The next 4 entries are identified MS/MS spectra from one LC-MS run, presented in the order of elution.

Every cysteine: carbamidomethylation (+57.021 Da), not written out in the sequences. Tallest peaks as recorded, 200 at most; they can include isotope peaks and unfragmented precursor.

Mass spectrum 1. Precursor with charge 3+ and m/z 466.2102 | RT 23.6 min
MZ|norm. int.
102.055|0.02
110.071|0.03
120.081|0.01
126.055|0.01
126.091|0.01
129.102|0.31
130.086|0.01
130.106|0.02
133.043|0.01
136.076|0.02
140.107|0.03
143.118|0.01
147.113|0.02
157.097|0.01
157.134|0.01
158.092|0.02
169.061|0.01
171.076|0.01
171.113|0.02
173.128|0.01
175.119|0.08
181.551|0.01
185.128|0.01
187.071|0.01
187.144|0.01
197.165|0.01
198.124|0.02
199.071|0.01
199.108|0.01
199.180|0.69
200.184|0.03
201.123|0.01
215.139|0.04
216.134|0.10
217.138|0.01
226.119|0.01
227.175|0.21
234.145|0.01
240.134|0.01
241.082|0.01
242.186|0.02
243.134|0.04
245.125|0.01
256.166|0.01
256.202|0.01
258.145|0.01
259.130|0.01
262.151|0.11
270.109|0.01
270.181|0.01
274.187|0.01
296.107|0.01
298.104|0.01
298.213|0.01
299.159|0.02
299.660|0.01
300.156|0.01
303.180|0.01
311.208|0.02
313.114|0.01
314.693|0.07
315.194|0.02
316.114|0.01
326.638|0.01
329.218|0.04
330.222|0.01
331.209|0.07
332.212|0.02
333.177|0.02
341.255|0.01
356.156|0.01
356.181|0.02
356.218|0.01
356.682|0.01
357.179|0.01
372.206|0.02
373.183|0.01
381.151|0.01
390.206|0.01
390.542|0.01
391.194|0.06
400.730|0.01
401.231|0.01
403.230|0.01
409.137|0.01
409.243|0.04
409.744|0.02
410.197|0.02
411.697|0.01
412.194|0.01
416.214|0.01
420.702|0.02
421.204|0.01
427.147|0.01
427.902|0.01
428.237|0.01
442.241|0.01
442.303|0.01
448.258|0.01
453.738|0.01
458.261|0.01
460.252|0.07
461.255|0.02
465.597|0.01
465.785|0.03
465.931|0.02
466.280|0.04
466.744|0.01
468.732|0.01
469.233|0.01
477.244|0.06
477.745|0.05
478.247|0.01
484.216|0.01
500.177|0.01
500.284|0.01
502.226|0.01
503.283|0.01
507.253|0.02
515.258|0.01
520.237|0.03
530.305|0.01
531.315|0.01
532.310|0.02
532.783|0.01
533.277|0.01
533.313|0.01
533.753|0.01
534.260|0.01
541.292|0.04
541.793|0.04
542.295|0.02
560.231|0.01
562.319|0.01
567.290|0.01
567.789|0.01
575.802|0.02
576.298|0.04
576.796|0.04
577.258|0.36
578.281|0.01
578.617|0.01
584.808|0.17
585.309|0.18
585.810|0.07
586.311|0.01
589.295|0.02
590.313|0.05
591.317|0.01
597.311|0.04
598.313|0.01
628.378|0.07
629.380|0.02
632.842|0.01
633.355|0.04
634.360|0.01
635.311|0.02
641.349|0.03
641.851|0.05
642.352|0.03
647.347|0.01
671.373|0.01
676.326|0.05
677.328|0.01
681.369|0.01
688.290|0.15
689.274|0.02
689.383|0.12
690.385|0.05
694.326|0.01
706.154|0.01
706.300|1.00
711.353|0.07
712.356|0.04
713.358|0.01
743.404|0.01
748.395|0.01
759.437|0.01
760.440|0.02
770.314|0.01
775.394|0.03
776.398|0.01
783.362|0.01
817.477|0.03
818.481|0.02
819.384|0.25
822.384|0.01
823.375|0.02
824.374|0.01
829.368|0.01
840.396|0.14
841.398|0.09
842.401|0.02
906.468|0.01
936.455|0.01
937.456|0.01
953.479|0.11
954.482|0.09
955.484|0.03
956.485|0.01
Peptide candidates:
1. ESNCYDPERVK (confidence 0.90)
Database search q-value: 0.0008
Protein's organism: Homo sapiens
Peak labels:
147.113 → y1
628.378 → y5
314.693 → y5++
743.404 → y6
372.206 → y6++
906.468 → y7
453.738 → y7++
533.753 → y8++
129.102 → y1-H2O
130.086 → y1-NH3
199.071 → b2-H2O
313.114 → b3-H2O
102.055 → a1
133.043 → immonium C(cam)
136.076 → immonium Y
130.106 → y1-H2O isotope
315.194 → y5++ isotope
534.260 → y8++ isotope
629.380 → y5 isotope
Further peaks fit a co-eluting peptide: IISKIENHEGVR [z=3] - y1 175.119, b2 227.175, y2 274.187, y3 331.209, b4 442.303, y4 460.252, y5 597.311, y6 711.353, y7 840.396, y8 953.479

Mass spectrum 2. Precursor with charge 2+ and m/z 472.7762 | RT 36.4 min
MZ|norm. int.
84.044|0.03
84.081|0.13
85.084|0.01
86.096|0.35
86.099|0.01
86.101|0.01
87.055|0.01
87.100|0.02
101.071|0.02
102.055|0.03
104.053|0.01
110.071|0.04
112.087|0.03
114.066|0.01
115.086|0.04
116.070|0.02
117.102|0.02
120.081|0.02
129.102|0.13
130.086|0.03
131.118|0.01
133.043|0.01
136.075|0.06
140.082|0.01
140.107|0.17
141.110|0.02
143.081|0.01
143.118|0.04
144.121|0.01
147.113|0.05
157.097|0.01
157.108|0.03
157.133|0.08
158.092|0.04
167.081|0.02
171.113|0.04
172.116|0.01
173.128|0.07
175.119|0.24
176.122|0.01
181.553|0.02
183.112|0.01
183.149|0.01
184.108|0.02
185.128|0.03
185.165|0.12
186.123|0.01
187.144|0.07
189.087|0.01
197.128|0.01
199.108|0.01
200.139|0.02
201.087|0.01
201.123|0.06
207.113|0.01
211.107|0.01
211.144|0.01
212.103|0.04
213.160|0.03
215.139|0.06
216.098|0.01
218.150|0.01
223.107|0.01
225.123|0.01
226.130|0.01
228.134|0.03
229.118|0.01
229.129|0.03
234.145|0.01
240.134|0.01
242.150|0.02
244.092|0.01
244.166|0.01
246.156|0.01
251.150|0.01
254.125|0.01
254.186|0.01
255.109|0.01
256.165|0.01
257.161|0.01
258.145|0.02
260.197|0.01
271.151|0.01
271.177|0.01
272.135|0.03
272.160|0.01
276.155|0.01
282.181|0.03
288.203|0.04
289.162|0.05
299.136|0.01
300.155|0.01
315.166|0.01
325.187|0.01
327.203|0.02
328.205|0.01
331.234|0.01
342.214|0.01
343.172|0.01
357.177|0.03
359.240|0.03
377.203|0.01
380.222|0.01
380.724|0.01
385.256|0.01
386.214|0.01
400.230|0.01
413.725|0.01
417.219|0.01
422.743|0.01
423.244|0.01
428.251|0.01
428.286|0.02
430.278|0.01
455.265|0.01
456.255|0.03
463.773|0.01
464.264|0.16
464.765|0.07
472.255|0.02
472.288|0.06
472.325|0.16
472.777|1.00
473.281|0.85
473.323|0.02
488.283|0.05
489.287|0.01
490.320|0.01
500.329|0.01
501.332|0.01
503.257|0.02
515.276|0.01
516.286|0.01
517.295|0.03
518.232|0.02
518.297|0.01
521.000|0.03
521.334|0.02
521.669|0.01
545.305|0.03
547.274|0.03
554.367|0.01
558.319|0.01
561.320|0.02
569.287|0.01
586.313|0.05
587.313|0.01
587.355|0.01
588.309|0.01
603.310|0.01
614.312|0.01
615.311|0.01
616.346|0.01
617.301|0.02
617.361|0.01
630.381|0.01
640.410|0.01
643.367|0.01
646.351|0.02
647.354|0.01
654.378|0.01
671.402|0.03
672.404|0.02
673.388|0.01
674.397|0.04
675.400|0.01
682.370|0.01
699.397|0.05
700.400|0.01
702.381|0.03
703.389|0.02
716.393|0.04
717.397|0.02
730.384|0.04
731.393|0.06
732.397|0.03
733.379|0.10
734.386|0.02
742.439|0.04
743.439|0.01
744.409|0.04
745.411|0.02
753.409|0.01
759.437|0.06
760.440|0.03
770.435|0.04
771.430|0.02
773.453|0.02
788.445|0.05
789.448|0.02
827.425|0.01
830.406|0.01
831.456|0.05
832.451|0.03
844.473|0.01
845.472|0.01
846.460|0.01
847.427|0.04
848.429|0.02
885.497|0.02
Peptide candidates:
1. RNLMALAR (confidence 0.99)
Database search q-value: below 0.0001
Protein's organism: Homo sapiens
Peak labels:
175.119 → y1
246.156 → y2
359.240 → y3
430.278 → y4
561.320 → y5
674.397 → y6
788.445 → y7
271.151 → b2
515.276 → b4
258.145 → b4++
586.313 → b5
699.397 → b6
770.435 → b7
157.108 → y1-H2O
158.092 → y1-NH3
229.129 → y2-NH3
342.214 → y3-NH3
386.214 → y7-NH3++
254.125 → b2-NH3
569.287 → b5-NH3
682.370 → b6-NH3
753.409 → b7-NH3
377.203 → b7-NH3++
558.319 → a5
671.402 → a6
742.439 → a7
463.773 → parent-H2O++
464.264 → parent-NH3++
472.777 → parent++
256.165 → int ALA
86.096 → immonium L/I
87.055 → immonium N
104.053 → immonium M
112.087 → immonium R-NH3
176.122 → y1 isotope
464.765 → parent-NH3++ isotope
473.281 → parent++ isotope
587.313 → b5 isotope
672.404 → a6 isotope
675.400 → y6 isotope
700.400 → b6 isotope
743.439 → a7 isotope
789.448 → y7 isotope
Further peaks fit a co-eluting peptide: AVVGVVAGGGR [z=2] - b2 171.113, y3 289.162, b4 327.203, y5 417.219, y6 516.286

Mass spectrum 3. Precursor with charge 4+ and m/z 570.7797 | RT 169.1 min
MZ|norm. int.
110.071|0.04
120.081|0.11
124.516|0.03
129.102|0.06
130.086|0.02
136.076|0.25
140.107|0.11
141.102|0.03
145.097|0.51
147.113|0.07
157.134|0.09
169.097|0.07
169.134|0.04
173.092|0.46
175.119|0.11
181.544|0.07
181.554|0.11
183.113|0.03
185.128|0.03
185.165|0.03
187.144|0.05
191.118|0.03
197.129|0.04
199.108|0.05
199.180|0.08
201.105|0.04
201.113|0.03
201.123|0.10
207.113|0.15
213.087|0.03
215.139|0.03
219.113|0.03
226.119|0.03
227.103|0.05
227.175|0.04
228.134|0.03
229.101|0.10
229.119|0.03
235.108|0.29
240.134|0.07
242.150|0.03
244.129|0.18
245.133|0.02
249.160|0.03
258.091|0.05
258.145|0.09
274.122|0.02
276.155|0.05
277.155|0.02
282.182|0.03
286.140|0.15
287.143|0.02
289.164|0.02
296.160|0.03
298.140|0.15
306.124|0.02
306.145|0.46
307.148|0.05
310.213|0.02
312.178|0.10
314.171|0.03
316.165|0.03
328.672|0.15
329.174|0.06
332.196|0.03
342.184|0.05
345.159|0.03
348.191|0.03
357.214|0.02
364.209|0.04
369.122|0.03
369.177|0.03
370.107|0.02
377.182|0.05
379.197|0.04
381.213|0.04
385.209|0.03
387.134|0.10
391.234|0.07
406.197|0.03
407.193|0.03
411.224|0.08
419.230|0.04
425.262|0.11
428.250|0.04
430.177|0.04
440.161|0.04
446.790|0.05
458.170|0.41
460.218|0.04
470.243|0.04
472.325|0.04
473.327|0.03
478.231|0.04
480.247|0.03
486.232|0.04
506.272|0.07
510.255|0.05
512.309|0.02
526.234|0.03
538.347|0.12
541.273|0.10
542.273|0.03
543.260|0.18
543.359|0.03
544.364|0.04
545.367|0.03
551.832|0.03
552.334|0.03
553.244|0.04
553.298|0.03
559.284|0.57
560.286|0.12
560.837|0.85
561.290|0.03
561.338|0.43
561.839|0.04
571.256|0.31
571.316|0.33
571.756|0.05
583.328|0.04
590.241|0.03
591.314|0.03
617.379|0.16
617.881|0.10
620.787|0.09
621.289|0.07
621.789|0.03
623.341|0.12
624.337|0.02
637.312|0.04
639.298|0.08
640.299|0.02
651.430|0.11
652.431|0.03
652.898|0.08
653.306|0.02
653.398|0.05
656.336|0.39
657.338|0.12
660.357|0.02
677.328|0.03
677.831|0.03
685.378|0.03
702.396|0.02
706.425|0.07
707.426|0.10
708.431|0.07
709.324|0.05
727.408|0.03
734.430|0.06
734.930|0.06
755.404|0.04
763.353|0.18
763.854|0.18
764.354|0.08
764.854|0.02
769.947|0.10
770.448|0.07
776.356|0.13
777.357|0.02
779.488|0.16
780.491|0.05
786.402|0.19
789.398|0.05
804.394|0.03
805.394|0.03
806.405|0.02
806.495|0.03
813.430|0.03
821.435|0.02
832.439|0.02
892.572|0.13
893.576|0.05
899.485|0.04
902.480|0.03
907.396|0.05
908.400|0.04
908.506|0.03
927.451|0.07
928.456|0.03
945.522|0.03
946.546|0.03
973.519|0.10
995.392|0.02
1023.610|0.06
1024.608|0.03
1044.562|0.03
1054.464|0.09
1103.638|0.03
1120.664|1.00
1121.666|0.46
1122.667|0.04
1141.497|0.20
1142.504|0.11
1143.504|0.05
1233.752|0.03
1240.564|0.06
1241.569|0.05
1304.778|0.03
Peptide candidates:
1. SRVTDPVGDIVSFMHSFEEK (confidence 0.99)
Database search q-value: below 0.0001
Protein's organism: Homo sapiens
Peak labels:
147.113 → y1
276.155 → y2
639.298 → y5
776.356 → y6
907.396 → y7
1054.464 → y8
1141.497 → y9
1240.564 → y10
620.787 → y10++
677.328 → y11++
763.353 → y13++
559.284 → b5
656.336 → b6
328.672 → b6++
755.404 → b7
927.451 → b9
129.102 → y1-H2O
130.086 → y1-NH3
258.145 → y2-H2O
541.273 → b5-H2O
727.408 → a7
286.140 → int GDI
369.177 → int DPVG
385.209 → int VGDI
110.071 → immonium H
120.081 → immonium F
287.143 → int GDI isotope
329.174 → b6++ isotope
542.273 → b5-H2O isotope
560.286 → b5 isotope
561.290 → b5 2nd isotope
621.289 → y10++ isotope
621.789 → y10++ 2nd isotope
640.299 → y5 isotope
657.338 → b6 isotope
677.831 → y11++ isotope
763.854 → y13++ isotope
764.354 → y13++ 2nd isotope
764.854 → y13++ 3rd isotope
777.357 → y6 isotope
908.400 → y7 isotope
928.456 → b9 isotope
1142.504 → y9 isotope
1143.504 → y9 2nd isotope
1241.569 → y10 isotope
Further peaks fit a co-eluting peptide: TAAYAIPMLQLLLHR [z=3] - b2 173.092, y1 175.119, b3 244.129, y2 312.178, b4 407.193, y3 425.262, b5 478.231, y4 538.347, b6 591.314, y5 651.430, y6 779.488, y7 892.572, y8 1023.610, y9 1120.664, y10 1233.752, y11 1304.778

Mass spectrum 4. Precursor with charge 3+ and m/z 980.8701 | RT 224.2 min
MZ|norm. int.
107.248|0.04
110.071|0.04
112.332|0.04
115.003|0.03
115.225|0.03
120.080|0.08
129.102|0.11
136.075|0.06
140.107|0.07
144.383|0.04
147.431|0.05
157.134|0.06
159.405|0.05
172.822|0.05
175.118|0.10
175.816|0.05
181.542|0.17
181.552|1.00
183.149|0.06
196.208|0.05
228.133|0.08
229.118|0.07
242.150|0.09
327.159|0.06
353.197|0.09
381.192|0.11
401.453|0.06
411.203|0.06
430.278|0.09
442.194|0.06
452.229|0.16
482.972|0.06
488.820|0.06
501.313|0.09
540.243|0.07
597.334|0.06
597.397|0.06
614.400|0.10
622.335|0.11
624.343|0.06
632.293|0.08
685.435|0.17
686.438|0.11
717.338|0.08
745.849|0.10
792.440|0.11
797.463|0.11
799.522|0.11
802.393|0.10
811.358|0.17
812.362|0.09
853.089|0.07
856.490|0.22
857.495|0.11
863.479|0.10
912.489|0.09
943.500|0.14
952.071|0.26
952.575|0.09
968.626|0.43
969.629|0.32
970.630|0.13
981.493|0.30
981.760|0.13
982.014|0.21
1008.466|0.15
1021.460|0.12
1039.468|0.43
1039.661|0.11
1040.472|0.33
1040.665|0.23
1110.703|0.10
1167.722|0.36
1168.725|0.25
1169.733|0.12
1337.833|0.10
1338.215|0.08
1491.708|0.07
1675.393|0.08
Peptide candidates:
1. VEPGGGAAEEAAPPWALGLGAAGLLALAALAR (confidence 0.90)
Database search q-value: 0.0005
Protein's organism: Homo sapiens
Peak labels:
175.118 → y1
430.278 → y4
501.313 → y5
614.400 → y6
685.435 → y7
968.626 → y10
1039.661 → y11
1110.703 → y12
1167.722 → y13
1337.833 → y15
229.118 → b2
1039.468 → b12
1021.460 → b12-H2O
228.133 → int GLG
242.150 → int ALG
381.192 → int PPW
452.229 → int APPW
622.335 → int PPWALG
686.438 → y7 isotope
969.629 → y10 isotope
970.630 → y10 2nd isotope
1040.472 → b12 isotope
1168.725 → y13 isotope
1169.733 → y13 2nd isotope

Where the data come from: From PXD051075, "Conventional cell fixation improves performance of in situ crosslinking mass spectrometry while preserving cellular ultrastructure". The study's record names Escherichia coli and Homo sapiens. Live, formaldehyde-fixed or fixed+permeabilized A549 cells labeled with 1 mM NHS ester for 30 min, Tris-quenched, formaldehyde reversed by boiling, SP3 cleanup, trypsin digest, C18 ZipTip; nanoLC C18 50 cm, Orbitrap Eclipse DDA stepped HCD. Recorded for this sample: strain: A549; material: cells; treatment: 4% formaldehyde fixation; dose: 1 mM labeling reagent; time: 30 min labeling; medium: Ham's F-12K with 10% FBS. Enzyme: trypsin. Setup: Orbitrap Eclipse, HCD.